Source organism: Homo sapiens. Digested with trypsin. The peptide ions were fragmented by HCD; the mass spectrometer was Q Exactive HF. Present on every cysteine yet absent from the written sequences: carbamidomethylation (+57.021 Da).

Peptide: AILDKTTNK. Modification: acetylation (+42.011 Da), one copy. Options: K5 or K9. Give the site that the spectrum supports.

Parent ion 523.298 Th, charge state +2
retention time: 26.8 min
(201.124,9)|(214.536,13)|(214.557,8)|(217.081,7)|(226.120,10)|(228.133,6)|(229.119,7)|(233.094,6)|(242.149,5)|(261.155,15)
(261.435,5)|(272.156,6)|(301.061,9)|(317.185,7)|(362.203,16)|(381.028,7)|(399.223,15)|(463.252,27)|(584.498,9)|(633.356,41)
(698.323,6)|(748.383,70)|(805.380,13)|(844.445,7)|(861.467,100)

The evidence from y2 at 261.155, y3 at 362.203 and y4 at 463.252 fits K5 and not K9. With the modification at K5, the peptide reads AILDK(+42.01)TTNK.

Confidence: confident, 99%
Peak labels: 201.124 (LD-CO internal) | 229.119 (LD internal) | 261.155 (y2) | 317.185 (y5^2+) | 362.203 (y3) | 399.223 (LDK(+42.01) internal) | 463.252 (y4) | 633.356 (y5) | 748.383 (y6) | 844.445 (y7-NH3) | 861.467 (y7)